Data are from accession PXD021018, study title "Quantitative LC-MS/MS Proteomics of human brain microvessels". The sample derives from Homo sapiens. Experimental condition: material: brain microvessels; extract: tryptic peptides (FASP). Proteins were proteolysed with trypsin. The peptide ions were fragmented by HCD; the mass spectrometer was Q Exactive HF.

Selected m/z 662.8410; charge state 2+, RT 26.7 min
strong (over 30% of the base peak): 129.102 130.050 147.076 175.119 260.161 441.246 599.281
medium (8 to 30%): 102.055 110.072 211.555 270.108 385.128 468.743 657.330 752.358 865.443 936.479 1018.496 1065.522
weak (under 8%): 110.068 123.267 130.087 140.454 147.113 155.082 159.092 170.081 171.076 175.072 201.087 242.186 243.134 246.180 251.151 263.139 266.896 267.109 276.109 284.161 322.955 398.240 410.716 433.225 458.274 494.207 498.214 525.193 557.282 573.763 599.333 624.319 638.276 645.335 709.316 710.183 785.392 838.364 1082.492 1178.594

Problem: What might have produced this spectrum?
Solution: KVHEEEIAELQ (near certain, 99%)

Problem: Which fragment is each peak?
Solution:
102.06 → E immonium
110.07 → H immonium
130.05 → y1-NH3
147.08 → y1
243.13 → y2-NH3
260.16 → y2
433.23 → b7(2+)
468.74 → b8(2+)
525.19 → internal-HEEE
752.36 → b6
865.44 → b7
936.48 → b8
1065.52 → b9

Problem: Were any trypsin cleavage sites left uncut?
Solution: Missed after K1; count 1.

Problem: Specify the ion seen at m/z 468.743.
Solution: Peak m/z 468.743 -> b8(2+): the first 8 residues (KVHEEEIA), charge 2+.

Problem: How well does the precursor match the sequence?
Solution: m/z (calc) = 662.8408; error = +0.3 ppm.